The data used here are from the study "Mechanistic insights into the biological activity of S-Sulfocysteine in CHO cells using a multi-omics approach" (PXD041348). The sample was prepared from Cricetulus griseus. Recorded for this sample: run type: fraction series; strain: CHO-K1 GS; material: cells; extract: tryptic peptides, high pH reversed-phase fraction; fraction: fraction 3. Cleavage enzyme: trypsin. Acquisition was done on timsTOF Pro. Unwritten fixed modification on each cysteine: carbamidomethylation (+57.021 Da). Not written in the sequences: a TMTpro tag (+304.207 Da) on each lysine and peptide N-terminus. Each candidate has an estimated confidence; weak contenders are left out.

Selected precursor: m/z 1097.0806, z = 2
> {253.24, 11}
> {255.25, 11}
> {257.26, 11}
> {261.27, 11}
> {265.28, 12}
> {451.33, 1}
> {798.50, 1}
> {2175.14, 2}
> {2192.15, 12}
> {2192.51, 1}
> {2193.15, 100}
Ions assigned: 798.50 -> y4+, 2193.15 -> precursor+
Putative IDs: {"DGMAVATGSWDSFLK": "low"}
Precursor neutral mass: 2192.147 Da